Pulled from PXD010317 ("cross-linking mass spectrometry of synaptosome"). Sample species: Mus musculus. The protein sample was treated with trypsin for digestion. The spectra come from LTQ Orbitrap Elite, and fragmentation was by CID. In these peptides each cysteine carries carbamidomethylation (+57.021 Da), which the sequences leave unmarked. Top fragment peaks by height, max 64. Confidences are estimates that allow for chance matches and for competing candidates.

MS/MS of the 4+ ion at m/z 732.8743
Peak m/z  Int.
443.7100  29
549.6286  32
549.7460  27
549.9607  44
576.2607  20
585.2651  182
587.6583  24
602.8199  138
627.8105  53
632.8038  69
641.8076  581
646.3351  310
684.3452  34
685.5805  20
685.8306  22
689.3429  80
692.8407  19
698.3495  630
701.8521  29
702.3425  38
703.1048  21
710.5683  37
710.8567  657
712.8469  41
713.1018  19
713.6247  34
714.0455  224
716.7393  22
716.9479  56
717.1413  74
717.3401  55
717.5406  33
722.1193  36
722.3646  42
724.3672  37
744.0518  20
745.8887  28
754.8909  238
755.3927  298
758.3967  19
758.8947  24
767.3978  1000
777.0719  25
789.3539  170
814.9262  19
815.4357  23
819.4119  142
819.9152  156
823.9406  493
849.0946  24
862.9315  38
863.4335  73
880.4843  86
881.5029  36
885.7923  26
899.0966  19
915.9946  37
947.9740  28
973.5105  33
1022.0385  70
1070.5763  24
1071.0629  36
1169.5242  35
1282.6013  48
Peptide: LCERETPPDALILESPFTNIREEAK (90%)
Chemical formula: C127H206N34O43S | Error: -0.6 ppm | Share of listed intensity explained: 87% | Bonds covered: 11 of 24 | Neutral mass: 2927.468 Da | Stretches of unproven order: L1-C2, E3-T6, P16-K25
Fragment ions: 602.82 [y10 2+], 646.34 [y11 2+], 710.86 [y12 2+], 767.40 [y13 2+], 823.94 [y14 2+], 549.63 [y14 3+], 880.48 [y15 2+], 915.99 [y16 2+], 973.51 [y17 2+], 1022.04 [y18 2+], 1070.58 [y19 2+], 714.05 [y19 3+], 885.79 [y23 3+], 789.35 [b6], 443.71 [b7 2+], 549.75 [b9 2+], 1169.52 [b10], 585.27 [b10 2+], 1282.60 [b11], 641.81 [b11 2+], 698.35 [b12 2+], 754.89 [b13 2+], 819.41 [b14 2+], 862.93 [b15 2+], 701.85 [y12-H2O 2+], 702.34 [y12-NH3 2+], 758.40 [y13-H2O 2+], 576.26 [b10-H2O 2+], 632.80 [b11-H2O 2+], 689.34 [b12-H2O 2+], 745.89 [b13-H2O 2+], 549.96 [y14 3+ M+1], 755.39 [b13 2+ M+1], 758.89 [y13-H2O 2+ M+1], 819.92 [b14 2+ M+1], 863.43 [b15 2+ M+1]